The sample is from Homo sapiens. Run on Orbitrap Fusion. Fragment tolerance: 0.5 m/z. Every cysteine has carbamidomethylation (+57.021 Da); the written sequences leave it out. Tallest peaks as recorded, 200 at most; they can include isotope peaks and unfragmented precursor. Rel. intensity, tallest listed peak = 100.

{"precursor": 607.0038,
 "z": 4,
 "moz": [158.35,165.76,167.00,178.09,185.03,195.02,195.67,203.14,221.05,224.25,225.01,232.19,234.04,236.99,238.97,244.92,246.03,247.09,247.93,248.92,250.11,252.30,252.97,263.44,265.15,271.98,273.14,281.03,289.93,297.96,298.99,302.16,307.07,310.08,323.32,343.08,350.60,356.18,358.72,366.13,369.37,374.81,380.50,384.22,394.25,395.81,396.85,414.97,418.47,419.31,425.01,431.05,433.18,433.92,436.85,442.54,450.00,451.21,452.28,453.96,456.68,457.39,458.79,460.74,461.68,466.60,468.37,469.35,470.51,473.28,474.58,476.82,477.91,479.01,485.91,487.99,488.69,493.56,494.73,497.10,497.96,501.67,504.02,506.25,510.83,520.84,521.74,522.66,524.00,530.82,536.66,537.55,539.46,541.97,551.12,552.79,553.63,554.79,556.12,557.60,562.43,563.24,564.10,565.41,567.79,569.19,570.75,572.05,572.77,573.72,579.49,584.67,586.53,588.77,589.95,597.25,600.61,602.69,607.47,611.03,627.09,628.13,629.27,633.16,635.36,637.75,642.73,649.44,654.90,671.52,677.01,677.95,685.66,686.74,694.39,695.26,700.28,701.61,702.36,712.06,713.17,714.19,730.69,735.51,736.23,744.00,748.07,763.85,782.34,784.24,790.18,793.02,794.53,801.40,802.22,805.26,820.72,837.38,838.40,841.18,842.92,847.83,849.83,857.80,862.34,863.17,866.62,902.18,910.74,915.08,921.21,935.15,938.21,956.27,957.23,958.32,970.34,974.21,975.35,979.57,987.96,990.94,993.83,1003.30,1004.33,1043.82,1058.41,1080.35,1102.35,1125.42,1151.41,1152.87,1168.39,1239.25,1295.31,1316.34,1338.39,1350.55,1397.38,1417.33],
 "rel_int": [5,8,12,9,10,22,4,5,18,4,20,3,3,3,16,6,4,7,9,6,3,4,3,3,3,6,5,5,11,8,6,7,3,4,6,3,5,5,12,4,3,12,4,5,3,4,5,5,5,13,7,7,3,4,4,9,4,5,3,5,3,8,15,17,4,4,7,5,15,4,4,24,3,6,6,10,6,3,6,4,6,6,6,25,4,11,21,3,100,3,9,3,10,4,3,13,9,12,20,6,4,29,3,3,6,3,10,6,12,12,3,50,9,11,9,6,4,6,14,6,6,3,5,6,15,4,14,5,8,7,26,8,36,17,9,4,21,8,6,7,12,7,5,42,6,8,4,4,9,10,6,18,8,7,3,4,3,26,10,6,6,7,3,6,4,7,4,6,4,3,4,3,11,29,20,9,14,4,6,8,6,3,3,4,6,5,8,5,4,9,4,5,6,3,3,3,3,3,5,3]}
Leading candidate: GHGSEEDEDVSDGHHHHGPSHR(+10)
Confidence: near certain
Modified residues: a heavy SILAC label on R22; Molecular formula: C90[13C]6H135N33[15N]4O38; Monoisotopic mass: 2423.9851 Da; Precursor mass error: +0.4 ppm; Matched intensity: 25%; From protein: Sarcoplasmic reticulum histidine-rich calcium-binding protein (HRC, P23327); Position in protein: 218-239; Protein's organism: Homo sapiens; Observed mass: 2423.986 Da; Stretches of unproven order: G1-H2, G3-E5, D7-E8, G13-H15, P19-H21
Assignments: 584.67 [y10^2]; 735.51 [y13^2]; 685.66 [y12^2]; 563.24 [y5]; 956.27 [b9]; 837.38 [y7]; 506.25 [y4]; 195.02 [b2]; 700.28 [y6]; 957.23 [b9+i]; 793.02 [y14^2]; 642.73 [y11^2]; 970.34 [y17-H2O^2]; 419.31 [y7^2]; 167.00 [a2]; 938.21 [b9-H2O]; 185.03 [y1]; 838.40 [y7+i]; 979.57 [y17^2]; 841.18 [b8]; 597.25 [b6]; 564.10 [y5+i]